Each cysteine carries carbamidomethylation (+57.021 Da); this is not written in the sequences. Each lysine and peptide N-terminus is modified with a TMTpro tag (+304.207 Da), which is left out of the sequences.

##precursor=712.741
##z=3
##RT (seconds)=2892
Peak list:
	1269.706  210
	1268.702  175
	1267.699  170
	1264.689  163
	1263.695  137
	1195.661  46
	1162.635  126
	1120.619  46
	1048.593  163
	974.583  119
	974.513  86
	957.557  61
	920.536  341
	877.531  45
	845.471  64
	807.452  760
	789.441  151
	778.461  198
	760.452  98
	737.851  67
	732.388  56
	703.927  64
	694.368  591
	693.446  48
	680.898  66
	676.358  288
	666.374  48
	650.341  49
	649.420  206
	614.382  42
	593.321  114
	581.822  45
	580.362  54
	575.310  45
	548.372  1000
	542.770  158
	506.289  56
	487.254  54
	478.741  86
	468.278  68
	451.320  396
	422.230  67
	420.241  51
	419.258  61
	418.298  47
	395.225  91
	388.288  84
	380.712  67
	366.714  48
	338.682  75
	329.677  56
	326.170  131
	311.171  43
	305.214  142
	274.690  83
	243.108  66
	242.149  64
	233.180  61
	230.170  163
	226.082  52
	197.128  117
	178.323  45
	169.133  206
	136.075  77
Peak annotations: 451.320 -> y1 +K; 548.372 -> y2 +P; 274.690 -> y2++; 649.420 -> y3 +T; 778.461 -> y4 +E; 877.531 -> y5 +V; 974.583 -> y6 +P; 419.258 -> b1 +N; 506.289 -> b2 +S; 593.321 -> b3 +S; 694.368 -> b4 +T; 807.452 -> b5 +I; 920.536 -> b6 +I; 1048.593 -> b7 +Q; 1162.635 -> b8 +N; 760.452 -> y4-H2O; 957.557 -> y6-NH3; 575.310 -> b3-H2O; 676.358 -> b4-H2O; 789.441 -> b5-H2O; 666.374 -> a4; 169.133 -> int. PV-CO; 197.128 -> int. PV; 242.149 -> int. IQ; 243.108 -> int. QN; 311.171 -> int. NPV; 326.170 -> int. PVE; 305.214 -> tag ion
Top candidate: NSSTIIQNPVETPK
Probability: 99%
Competing matches: none
Formula: C81[13C]14H160N20[15N]4O30
Monoisotopic mass: 2135.2083 Da
Bonds covered: 13 of 13
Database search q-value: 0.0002
Source protein: Coilin (COIL, P38432)
Species: Homo sapiens

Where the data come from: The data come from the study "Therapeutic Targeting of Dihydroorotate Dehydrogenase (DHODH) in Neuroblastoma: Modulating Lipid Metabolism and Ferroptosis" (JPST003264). Source organism: Homo sapiens. Recorded for this sample: strain: SK-N-BE(2)C; material: cells; medium: DMEM with 10% fetal bovine serum; mixed conditions: Regorafenib vs DMSO vehicle, DHODH shRNA knockdown vs LacZ control; fraction: fraction 7. Digestion of the proteins employed trypsin. Recorded with HCD fragmentation (instrument: Orbitrap Fusion Lumos).